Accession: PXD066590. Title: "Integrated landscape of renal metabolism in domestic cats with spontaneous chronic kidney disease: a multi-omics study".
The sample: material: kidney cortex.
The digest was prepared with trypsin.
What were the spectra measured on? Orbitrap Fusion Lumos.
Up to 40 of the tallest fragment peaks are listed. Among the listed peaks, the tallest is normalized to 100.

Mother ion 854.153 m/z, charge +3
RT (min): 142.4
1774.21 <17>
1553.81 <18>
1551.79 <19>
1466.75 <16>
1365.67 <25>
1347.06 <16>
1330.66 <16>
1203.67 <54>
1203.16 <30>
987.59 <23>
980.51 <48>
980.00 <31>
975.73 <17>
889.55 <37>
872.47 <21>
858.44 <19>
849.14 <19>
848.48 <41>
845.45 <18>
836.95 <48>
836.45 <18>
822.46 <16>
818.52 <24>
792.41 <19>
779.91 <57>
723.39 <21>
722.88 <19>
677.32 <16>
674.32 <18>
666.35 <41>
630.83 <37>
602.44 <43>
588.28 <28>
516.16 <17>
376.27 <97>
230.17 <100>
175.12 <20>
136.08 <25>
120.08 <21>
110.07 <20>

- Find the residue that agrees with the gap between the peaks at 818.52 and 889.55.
  The match is alanine (A): gap 71.03, residue mass 71.04.

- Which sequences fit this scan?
  [+229.1629]-ENDADK[+229.1629]EALNLATDILK[+229.1629] - very high

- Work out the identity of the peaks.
  230.17 -> cleaved tag; 376.27 -> y1; 779.91 -> b10^2; 980.51 -> b14^2 13C; 602.44 -> y3; 848.48 -> prec-NH3^3; 666.35 -> b8^2; 889.55 -> y6; 630.83 -> b7^2; 980.00 -> b14^2; 588.28 -> b3; 818.52 -> y5; 723.39 -> b9^2 13C; 722.88 -> b9^2; 836.45 -> b11^2